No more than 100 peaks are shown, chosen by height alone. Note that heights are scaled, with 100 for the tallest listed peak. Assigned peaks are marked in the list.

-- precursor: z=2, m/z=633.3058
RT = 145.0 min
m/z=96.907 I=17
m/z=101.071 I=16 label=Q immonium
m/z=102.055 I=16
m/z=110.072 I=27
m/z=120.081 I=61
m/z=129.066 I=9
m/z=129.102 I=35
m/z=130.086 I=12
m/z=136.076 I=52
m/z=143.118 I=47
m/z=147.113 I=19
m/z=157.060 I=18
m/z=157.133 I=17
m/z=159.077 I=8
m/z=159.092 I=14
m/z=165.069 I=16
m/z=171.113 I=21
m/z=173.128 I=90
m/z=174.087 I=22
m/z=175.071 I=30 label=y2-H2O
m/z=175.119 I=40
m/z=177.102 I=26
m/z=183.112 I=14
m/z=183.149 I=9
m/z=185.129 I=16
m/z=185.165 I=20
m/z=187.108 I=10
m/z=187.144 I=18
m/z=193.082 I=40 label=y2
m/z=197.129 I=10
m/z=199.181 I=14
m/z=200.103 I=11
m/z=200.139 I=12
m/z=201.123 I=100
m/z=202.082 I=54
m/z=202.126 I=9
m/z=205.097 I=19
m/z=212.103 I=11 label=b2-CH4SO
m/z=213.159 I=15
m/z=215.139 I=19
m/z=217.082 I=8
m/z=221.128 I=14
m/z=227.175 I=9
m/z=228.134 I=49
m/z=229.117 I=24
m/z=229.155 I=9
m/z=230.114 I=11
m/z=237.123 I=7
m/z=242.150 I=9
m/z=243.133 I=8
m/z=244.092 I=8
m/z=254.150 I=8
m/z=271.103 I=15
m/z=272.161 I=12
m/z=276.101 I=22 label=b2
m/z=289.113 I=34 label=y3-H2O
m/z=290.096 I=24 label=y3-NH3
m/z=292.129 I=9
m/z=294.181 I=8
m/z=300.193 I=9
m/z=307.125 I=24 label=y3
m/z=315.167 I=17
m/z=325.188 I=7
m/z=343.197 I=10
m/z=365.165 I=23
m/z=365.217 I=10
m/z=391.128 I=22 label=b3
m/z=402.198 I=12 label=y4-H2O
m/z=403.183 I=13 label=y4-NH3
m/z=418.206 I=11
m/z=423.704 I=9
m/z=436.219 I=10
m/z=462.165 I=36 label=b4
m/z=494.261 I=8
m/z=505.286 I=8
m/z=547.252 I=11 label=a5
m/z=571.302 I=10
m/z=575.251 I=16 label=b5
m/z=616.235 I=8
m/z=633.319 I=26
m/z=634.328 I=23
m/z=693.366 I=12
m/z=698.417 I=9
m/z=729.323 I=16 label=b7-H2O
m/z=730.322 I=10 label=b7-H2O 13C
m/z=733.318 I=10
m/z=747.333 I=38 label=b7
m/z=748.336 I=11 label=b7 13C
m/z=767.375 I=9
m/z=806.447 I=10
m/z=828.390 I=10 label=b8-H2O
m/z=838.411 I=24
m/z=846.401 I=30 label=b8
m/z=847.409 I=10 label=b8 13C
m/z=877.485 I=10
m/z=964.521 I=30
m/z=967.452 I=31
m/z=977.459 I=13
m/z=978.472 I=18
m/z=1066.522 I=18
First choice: M[+15.9949]QDAITAVINSS
Match confidence: near certain, 99%
Theoretical neutral mass: 1264.5969 Da
Precursor error: +0.1 ppm
Matched intensity: 22%
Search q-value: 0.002
Source protein: Allophycocyanin beta subunit apoprotein (Osc7112_3248, K9VI63)
Residues: 1-12
Measured neutral mass: 1264.597 Da
Order not shown by the fragments: M1-Q2, T6-A7

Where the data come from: Organism: Phormidium sp. OSCR. Sample details: material: cell pellet; treatment: 13C-bicarbonate (2% 13C); setting: stirred photobioreactor, 16:8 h light:dark. The enzyme used for digestion was trypsin. The fragmentation method was HCD, and the measurements were made on Q Exactive.